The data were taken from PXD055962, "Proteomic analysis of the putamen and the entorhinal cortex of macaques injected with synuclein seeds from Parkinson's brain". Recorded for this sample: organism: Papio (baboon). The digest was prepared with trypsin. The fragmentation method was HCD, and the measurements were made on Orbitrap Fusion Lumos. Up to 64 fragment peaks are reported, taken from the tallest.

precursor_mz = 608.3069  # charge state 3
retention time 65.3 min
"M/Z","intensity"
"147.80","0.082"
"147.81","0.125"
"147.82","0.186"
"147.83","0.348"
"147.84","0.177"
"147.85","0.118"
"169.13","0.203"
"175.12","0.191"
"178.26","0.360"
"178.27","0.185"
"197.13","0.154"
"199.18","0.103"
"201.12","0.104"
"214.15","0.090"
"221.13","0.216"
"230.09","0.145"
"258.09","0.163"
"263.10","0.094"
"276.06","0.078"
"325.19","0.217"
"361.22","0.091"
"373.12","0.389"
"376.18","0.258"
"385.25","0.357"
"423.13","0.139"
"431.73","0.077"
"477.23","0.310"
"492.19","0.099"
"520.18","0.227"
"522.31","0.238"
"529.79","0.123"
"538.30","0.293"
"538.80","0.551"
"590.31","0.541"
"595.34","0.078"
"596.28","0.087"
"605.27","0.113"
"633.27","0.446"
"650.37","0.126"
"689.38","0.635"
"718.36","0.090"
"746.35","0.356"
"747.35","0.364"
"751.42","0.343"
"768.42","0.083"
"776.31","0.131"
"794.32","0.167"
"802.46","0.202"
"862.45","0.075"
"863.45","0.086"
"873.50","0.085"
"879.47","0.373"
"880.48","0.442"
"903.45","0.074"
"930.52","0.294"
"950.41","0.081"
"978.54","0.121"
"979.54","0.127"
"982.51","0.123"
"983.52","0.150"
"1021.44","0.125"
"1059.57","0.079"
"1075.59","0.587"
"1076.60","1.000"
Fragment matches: y4+ at 376.18; y5+ +T at 477.23; y6+ +L at 590.31; y7+ +V at 689.38; y8+ +I at 802.46; y9+ +A at 873.50; y10+ +G at 930.52; b7+ at 794.32; b9+ +VG at 950.41; b10+ +A at 1021.44; b7-H2O+ at 776.31; a2+ at 221.13
Candidate sequences:
1. TFEEDTAVGAIVLTGGDK, 0.90
Molecular formula: C79H127N19O30
Mass error: -0.4 ppm
Explained intensity: 22%
Cleavages seen: 8 of 17
Source protein: Enoyl-CoA hydratase, mitochondrial (ECHS1, A0A096NSZ6)
Residues: 36-53
Neutral mass: 1821.899 Da
Order not fixed by the main ion series: T1-A7, G15-K18